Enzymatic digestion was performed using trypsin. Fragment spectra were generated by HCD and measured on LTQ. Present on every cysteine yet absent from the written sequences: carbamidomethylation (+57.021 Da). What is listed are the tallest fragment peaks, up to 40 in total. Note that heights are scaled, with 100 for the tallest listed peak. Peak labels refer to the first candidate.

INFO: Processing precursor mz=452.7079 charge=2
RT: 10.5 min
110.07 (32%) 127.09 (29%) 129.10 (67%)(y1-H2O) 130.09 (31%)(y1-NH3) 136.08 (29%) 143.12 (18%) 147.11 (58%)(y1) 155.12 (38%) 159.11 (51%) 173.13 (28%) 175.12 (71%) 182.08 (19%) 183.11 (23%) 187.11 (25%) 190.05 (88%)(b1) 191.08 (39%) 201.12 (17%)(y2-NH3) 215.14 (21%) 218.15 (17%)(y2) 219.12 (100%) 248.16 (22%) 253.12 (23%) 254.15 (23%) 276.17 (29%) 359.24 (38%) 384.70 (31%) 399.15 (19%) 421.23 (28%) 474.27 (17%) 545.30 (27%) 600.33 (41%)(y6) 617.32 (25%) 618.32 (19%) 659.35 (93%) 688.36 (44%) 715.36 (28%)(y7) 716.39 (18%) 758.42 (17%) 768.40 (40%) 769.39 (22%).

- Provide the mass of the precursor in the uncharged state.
  The expression (m/z − 1.00728) × 2 evaluates to 903.401 Da.

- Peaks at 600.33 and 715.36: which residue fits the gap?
  Spacing 115.03 -> aspartate (D), residue mass 115.03.

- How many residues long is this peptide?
  8 residues in total.

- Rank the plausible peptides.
  (ac)-M(ox)DPDAVAK, 0.99
Probable co-eluting peptide: M(ox)VNADLAR (2+), giving 175.12: y1; 359.24: y3; 474.27: y4; 545.30: y5; 659.35: y6